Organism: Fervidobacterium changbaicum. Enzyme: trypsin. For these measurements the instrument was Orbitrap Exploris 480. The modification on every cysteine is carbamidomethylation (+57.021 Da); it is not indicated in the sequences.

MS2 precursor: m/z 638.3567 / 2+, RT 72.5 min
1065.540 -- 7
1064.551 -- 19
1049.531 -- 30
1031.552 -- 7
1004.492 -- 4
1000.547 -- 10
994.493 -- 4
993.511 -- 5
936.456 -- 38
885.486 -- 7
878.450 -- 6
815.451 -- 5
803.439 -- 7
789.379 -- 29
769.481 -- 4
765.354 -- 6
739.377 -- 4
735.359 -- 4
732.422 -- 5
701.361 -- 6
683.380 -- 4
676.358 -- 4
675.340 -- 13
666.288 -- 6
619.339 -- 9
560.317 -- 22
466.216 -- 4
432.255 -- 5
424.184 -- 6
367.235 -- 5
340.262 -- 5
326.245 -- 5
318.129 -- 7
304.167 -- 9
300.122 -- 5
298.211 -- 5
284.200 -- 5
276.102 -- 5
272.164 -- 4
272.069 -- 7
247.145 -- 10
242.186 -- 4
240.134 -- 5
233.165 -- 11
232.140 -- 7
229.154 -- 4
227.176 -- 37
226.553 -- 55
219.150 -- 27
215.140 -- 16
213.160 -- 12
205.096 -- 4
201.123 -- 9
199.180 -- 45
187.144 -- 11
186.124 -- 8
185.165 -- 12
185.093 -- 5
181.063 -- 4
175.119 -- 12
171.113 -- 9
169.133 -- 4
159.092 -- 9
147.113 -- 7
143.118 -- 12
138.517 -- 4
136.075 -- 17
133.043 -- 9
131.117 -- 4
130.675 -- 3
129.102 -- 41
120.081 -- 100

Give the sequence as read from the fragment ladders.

The precursor at m/z 638.3567, charge 2+, has a neutral mass of 1274.699 Da.

y series, C-terminal end first, starting from the mass of water plus a proton (19.018):
y1 175.119: +156.101 = R
y2 232.140: +57.021 = G
y4 432.255: +200.115 = possibly L/I + S, or T + V
y 560.317: +128.062 = possibly Q, or A + G
y 675.340: +115.023 = D
y 789.379: +114.039 = N
y 936.456: +147.077 = F
y 1049.531: +113.075 = L/I
The last y ion falls 226.18 short of MH+, which corresponds to maybe L/I + L/I

Starting from a proton (1.007), the b series reads from the N-terminus:
b2 227.176: +226.169 = maybe L/I + L/I
b3 340.262: +113.086 = L/I

That gives [gap 226.169]LFND[gap 128.062][gap 200.115]GR; these steps do not settle the rest. Mass does not tell L from I, so L stands for either.

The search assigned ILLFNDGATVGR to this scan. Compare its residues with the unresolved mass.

226.169 = IL (calculated 226.168)
128.062 = GA (calculated 128.059)
200.115 = TV (calculated 200.116)
The whole peptide comes to 1274.698 Da, against 1274.699 measured.

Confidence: very high
Fragment annotation: 175.119 is y1, 232.140 is y2, 432.255 is y4, 560.317 is y6, 675.340 is y7, 789.379 is y8, 936.456 is y9, 1049.531 is y10, 227.176 is b2, 340.262 is b3, 199.180 is a2, 120.081 is imm(F)